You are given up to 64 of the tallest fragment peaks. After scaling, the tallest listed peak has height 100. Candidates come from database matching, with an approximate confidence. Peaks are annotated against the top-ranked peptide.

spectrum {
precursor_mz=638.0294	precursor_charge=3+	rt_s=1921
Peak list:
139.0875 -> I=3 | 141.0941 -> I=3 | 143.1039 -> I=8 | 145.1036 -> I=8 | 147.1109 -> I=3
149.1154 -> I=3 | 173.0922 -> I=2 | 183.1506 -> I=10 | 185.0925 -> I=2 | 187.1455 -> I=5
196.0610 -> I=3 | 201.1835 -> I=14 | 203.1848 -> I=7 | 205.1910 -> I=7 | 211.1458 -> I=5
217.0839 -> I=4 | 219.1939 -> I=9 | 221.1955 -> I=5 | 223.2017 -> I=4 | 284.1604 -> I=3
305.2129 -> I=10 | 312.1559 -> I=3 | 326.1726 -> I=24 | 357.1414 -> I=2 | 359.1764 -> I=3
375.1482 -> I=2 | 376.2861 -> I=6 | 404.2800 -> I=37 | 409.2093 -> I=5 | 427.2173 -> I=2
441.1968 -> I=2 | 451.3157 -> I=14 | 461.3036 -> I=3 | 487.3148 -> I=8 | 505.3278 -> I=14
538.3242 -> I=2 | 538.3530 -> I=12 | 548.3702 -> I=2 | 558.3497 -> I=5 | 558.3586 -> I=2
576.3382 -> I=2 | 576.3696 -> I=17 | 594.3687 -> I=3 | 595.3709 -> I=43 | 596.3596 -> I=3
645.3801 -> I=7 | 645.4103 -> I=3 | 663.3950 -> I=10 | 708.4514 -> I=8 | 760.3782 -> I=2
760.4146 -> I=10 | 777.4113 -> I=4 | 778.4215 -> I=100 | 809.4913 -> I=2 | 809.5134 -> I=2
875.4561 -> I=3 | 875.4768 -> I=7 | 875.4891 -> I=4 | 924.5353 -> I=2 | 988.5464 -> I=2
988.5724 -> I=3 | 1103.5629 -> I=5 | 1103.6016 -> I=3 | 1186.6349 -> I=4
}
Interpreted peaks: 451.32 (y1) | 538.35 (y2) | 595.37 (y3) | 708.45 (y4) | 809.51 (y5) | 924.54 (y6) | 404.28 (b1) | 505.33 (b2) | 576.37 (b3) | 663.40 (b4) | 778.42 (b5) | 875.48 (b6) | 988.57 (b7) | 1103.60 (b8) | 487.31 (b2-H2O) | 558.36 (b3-H2O) | 645.38 (b4-H2O) | 760.41 (b5-H2O) | 1186.63 (b9-H2O) | 376.29 (a1) | 548.37 (a3) | 173.09 (int. TA) | 183.15 (int. PL-CO) | 211.15 (int. PL) | 217.08 (int. DT) | 326.17 (int. DPL) | 375.15 (int. TASD) | 427.22 (int. PLDT) | 441.20 (int. DPLD) | 305.21 (tag ion)
Proposed sequence: [iTRAQ8plex]-VTASDPLDTLGSK[iTRAQ8plex], 99%
Chemical formula: C69[13C]14H142N20[15N]2O28; Theoretical neutral mass: 1911.0774 Da; Intensity explained: 72%; Backbone bonds with an ion: 12 of 12; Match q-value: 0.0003; From protein: C4a anaphylatoxin (A0ABI7YU38); Position in protein: 1084-1096; Neutral mass: 1911.066 Da; Order taken from the database: none

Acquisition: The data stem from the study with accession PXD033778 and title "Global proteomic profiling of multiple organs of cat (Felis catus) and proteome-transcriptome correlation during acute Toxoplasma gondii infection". Sample species: Felis catus. Sample conditions: time: 7 days post-infection. enzyme=trypsin. The instrument was TripleTOF 5600.